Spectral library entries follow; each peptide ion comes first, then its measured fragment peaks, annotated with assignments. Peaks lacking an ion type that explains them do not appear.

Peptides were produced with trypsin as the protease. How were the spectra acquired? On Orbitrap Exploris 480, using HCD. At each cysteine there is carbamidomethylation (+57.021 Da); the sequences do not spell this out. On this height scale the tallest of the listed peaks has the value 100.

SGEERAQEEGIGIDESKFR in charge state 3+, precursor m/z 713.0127
101.071 16 imm(Q)
102.055 23 imm(E)
145.061 7 b2
175.119 16 y1
217.130 6 y3-NH3^2+
391.196 12 y6^2+
444.197 7 b8^2+
447.739 10 y7^2+
476.248 41 y8^2+
508.719 8 b9^2+
528.221 6 b10-H2O^2+
528.718 6 b10-NH3^2+
532.792 8 y9^2+
537.228 22 b10^2+
537.318 12 y4
561.304 11 y10^2+
622.282 9 b12^2+
666.360 17 y5
707.008 18 prec-H2O^3+
758.347 15 b7
781.385 67 y6
887.387 15 b8
894.471 19 y7
933.480 21 y8-H2O
951.491 100 y8
1016.428 17 b9
1064.576 7 y9
1073.452 71 b10
1121.589 14 y10
1186.536 21 b11
1243.561 23 b12
Reliability: 0.99

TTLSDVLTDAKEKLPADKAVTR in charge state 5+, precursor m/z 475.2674
102.055 9 imm(E)
175.105 18 a2
185.091 7 b2-H2O
203.103 18 b2
298.175 7 b3-H2O
345.200 10 y6^2+
375.233 7 y3
429.246 41 y8^2+
500.230 10 b5-H2O
514.628 18 y14^3+
518.245 15 b5
548.310 100 y15^3+
573.300 15 b11^2+
586.003 44 y16^3+
599.306 10 b6-H2O
614.349 8 y11^2+
617.316 8 b6
619.023 6 y17^3+
619.362 10 y17^3+ isotope
657.370 18 y18^3+
686.382 28 y19^3+
713.923 9 y13^2+
771.437 8 y14^2+
821.963 9 y15^2+
857.492 16 y8
878.498 7 y16^2+
Reliability: 0.99

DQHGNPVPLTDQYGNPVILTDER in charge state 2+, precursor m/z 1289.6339
110.071 8 imm(H)
175.119 9 y1
269.125 2 int. GNP
304.162 36 y2
309.130 5 int. HGN
363.141 5 b3-H2O
381.153 17 b3
419.189 6 y3
437.189 3 int. QHGN
438.173 15 b4
520.236 15 y4
524.223 8 a5
534.208 2 b5-H2O
535.189 5 b5-NH3
552.217 64 b5
616.288 3 y5-NH3
632.247 2 b6-NH3
633.321 29 y5
649.269 8 b6
720.345 14 a7
730.329 4 b7-H2O
731.313 13 b7-NH3
746.406 17 y6
748.338 100 b7
915.968 7 y16^2+
930.479 2 a9
942.528 31 y8
958.477 11 b9
1014.028 3 y18^2+
1041.509 3 b10-H2O
1056.574 5 y9
1059.522 5 b10
1071.542 2 b20-H2O^2+
1099.557 6 y20^2+
1113.594 13 y10
1159.580 4 y21-NH3^2+
1168.091 34 y21^2+
1174.552 17 b11
1223.604 20 y22-NH3^2+
1232.121 15 y22^2+
1276.664 7 y11
1280.633 20 prec-H2O^2+
1281.128 66 prec-NH3^2+
1302.603 4 b12
1387.696 2 y12-NH3
1404.716 22 y12
1465.673 7 b13
1519.736 8 y13
1522.702 4 b14
1620.781 14 y14
1636.741 14 b15
1733.866 2 y15
1813.900 4 y16-NH3
1830.928 97 y16
1929.995 3 y17
1945.939 9 b18
2027.049 32 y18
2059.032 4 b19
2141.102 3 y19
2198.114 6 y20
2275.111 5 b21
Reliability: 0.99